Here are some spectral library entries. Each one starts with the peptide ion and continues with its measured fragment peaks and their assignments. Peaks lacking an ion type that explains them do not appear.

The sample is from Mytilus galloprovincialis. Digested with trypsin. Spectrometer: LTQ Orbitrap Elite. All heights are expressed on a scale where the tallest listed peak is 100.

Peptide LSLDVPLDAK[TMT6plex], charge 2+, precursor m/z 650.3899
173.129 = 19 = a_2
183.113 = 4 = b_2-H2O
183.149 = 9 = PL-CO internal
187.108 = 6 = DV-CO internal
201.123 = 30 = b_2
211.144 = 3 = PL internal
215.103 = 4 = DV internal
229.118 = 6 = LD internal
230.170 = 13 = tag ion
296.197 = 6 = b_3-H2O
298.139 = 1 = SLD-H2O internal
314.207 = 1 = b_3
316.150 = 30 = SLD internal
326.172 = 2 = PLD internal
328.186 = 1 = LDV internal
376.276 = 12 = y_1
397.209 = 3 = PLDA internal
411.226 = 2 = b_4-H2O
415.218 = 1 = SLDV internal
429.234 = 13 = b_4
447.313 = 36 = y_2
562.340 = 32 = y_3
675.423 = 16 = y_4
754.465 = 3 = y_5-H2O
772.477 = 100 = y_5
871.543 = 3 = y_6
986.574 = 4 = y_7
Confidence: near certain, 99%

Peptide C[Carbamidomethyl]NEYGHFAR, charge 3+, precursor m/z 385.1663
102.055 = 14 = imm. E
110.071 = 68 = imm. H
120.081 = 12 = imm. F
133.043 = 33 = a_1
136.076 = 61 = imm. Y
158.092 = 10 = y_1-NH3
167.093 = 25 = GH-CO internal
175.119 = 44 = y_1
191.118 = 6 = FA-CO internal
195.088 = 35 = GH internal
216.098 = 12 = NE-CO internal
219.113 = 6 = FA internal
226.082 = 3 = NE-H2O internal
229.130 = 10 = y_2-NH3
244.093 = 5 = NE internal
246.156 = 31 = y_2
257.070 = 2 = b_2-H2O
257.140 = 7 = HF-CO internal
258.054 = 5 = b_2-NH3
275.081 = 5 = b_2
285.135 = 8 = HF internal
342.156 = 12 = GHF internal
358.151 = 9 = YGH internal
367.174 = 2 = y_6-NH3²⁺
376.198 = 9 = y_3-NH3
387.097 = 2 = b_3-NH3
393.225 = 100 = y_3
404.123 = 3 = b_3
413.194 = 2 = GHFA internal
513.257 = 5 = y_4-NH3
530.284 = 39 = y_4
570.277 = 5 = y_5-NH3
587.305 = 85 = y_5
733.339 = 3 = y_6-NH3
750.369 = 21 = y_6
879.409 = 3 = y_7
Confidence: near certain, 99%

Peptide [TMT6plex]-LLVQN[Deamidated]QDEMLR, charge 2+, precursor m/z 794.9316
101.071 = 4 = imm. Q
158.093 = 6 = y_1-NH3
175.119 = 34 = y_1
230.170 = 73 = tag ion
271.178 = 9 = y_2-NH3
315.259 = 33 = a_1
343.254 = 34 = b_1
419.244 = 13 = y_3
456.338 = 35 = b_2
548.286 = 46 = y_4
555.407 = 25 = b_3
683.465 = 22 = b_4
773.366 = 10 = y_6-H2O
791.373 = 100 = y_6
798.493 = 21 = b_5
906.397 = 26 = y_7
1034.452 = 20 = y_8
1041.576 = 14 = b_7
1246.610 = 31 = y_10
Confidence: near certain, 99%

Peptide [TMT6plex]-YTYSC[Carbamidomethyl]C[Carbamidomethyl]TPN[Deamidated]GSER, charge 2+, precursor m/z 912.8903
133.043 = 4 = imm. C(cam)
136.076 = 3 = imm. Y
158.092 = 4 = y_1-NH3
175.119 = 17 = y_1
230.170 = 29 = tag ion
270.110 = 2 = PN[Deamidated]G internal
287.136 = 4 = y_2-NH3
365.238 = 11 = a_1
374.167 = 3 = y_3-NH3
391.194 = 2 = y_3
393.234 = 19 = b_1
430.205 = 3 = y_4-H2O
431.189 = 8 = y_4-NH3
448.215 = 100 = y_4
466.289 = 8 = a_2
494.282 = 18 = b_2
545.232 = 3 = y_5-H2O
546.213 = 2 = y_5-NH3
563.240 = 8 = y_5
629.351 = 7 = a_3
643.270 = 15 = y_6-NH3
657.344 = 10 = b_3
660.294 = 14 = y_6
744.377 = 13 = b_4
876.408 = 6 = a_5
904.405 = 11 = b_5
921.369 = 6 = y_8
1036.440 = 19 = a_6
1064.439 = 12 = b_6
1137.488 = 8 = a_7
1147.474 = 6 = b_7-H2O
1165.483 = 6 = b_7
1168.430 = 6 = y_10
1331.491 = 10 = y_11
1377.554 = 7 = b_9
1432.548 = 18 = y_12
Confidence: near certain, 99%